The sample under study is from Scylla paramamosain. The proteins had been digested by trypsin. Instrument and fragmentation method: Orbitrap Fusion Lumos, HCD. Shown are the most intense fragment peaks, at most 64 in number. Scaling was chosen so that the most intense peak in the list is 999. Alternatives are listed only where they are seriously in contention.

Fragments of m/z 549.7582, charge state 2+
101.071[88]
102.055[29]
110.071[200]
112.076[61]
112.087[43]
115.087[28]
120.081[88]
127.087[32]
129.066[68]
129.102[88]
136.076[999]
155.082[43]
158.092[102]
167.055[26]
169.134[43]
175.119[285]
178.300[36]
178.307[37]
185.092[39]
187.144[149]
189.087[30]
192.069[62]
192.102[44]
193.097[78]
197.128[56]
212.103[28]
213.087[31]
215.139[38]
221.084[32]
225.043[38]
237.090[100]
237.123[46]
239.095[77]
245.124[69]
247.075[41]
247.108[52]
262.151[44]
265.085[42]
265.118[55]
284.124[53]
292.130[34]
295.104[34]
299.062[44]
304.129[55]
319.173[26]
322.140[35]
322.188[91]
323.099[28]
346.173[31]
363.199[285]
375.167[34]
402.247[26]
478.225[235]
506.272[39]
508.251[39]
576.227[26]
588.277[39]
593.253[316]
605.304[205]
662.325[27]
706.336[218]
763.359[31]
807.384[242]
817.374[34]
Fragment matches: {"a2": 101.071, "immonium R-NH3": 112.087, "b2": 129.066, "immonium Y": 136.076, "y1-NH3": 158.092, "y1": 175.119, "internal-TI-CO": 187.144, "internal-TS": 189.087, "internal-TI-H2O": 197.128, "internal-TI": 215.139, "internal-YT-CO": 237.123, "y2-NH3": 245.124, "internal-YT-H2O": 247.108, "y2": 262.151, "internal-YT": 265.118, "b3": 292.130, "internal-GYT-H2O": 304.129, "internal-GYT": 322.140, "y3-NH3": 346.173, "y3": 363.199, "b4-H2O": 375.167, "y4": 478.225, "y5-NH3": 576.227, "y5": 593.253, "y6": 706.336, "y7": 807.384}
Leading candidate: AGYTIDDTSR (99%)
Modified residues: none
Intensity explained: 64%
Protein match: Transferrin-like domain-containing protein (O3P69_000894, A0AAW0UVA1)
Residues: 378-387
Protein's organism: Scylla paramamosain
Observed mass: 1097.502 Da
Stretches of unproven order: A1-G2